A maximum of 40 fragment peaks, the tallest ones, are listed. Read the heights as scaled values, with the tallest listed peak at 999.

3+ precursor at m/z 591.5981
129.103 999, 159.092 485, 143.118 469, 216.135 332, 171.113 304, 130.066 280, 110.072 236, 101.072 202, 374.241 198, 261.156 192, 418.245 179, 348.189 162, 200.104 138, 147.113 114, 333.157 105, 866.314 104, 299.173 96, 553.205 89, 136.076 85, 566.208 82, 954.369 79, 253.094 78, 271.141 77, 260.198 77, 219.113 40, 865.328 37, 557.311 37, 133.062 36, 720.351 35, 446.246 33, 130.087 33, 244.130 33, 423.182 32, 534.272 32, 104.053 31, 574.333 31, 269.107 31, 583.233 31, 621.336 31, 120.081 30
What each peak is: 133.062 = y1, 261.156 = y2, 348.189 = y3, 534.272 = y4, 720.351 = y5, 171.113 = b2, 299.173 = b3, 244.130 = y2-NH3, 143.118 = a2, 271.141 = AQA internal, 101.072 = imm. Q, 104.053 = imm. M, 110.072 = imm. H, 159.092 = imm. W
Peptide candidates:
  VAQAMHDQGDWWSKN, confident
Mods: none; Chemical formula: C77H109N23O24S; Theoretical neutral mass: 1771.7737 Da; Explained intensity: 42%; Bond coverage: 7 of 14; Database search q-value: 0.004; From protein: NADP-specific glutamate dehydrogenase (gdh, P00369); Location: 440-454; Precursor neutral mass: 1771.772 Da; Order taken from the database: V1-A2, A4-D10

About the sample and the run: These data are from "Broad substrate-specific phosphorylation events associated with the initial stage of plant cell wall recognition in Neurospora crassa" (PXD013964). Organism(s): Neurospora crassa. Sample conditions: strain: FGSC 2489; genotype: wild type; medium: Vogel's salts, pre-grown on 2% sucrose; treatment: D-xylose; dose: 2 mM; time: 2 minute. The digest was prepared with trypsin. The spectra were recorded on Q Exactive.